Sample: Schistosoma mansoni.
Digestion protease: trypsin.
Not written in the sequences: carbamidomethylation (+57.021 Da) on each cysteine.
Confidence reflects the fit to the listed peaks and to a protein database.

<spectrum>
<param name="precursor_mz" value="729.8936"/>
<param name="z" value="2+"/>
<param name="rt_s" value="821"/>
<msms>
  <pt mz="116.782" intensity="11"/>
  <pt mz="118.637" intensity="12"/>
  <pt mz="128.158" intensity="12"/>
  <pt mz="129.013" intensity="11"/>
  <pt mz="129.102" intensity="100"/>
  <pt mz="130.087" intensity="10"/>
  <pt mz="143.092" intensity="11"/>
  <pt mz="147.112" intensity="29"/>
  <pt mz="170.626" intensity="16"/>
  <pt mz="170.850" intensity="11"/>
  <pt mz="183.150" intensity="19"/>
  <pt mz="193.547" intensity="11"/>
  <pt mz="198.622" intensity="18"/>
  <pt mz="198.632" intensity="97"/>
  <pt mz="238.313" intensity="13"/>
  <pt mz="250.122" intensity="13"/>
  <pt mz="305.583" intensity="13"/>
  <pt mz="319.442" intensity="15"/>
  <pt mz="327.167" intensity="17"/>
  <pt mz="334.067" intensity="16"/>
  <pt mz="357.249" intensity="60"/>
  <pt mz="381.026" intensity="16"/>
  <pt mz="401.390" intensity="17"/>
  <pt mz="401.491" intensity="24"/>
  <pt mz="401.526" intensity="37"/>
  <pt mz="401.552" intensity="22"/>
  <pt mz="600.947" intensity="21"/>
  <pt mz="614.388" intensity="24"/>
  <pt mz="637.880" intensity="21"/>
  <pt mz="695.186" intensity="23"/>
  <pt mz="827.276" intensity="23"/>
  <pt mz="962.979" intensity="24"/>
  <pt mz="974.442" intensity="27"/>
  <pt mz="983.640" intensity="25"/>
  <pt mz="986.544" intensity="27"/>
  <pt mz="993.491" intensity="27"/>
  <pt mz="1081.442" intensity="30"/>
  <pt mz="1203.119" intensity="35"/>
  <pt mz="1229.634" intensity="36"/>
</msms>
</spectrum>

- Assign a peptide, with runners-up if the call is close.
  TKDQKEDEKPIK
How sure: very strong, 99%

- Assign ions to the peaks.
  129.102 is y1-H2O, 130.087 is y1-NH3, 147.112 is y1, 327.167 is b3-H2O, 357.249 is y3, 614.388 is y5, 974.442 is b8, 986.544 is y8, 1229.634 is y10

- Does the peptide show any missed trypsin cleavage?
  Number missed: 2, directly after K2 and K5.

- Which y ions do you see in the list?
  y1, y3, y5, y8 and y10.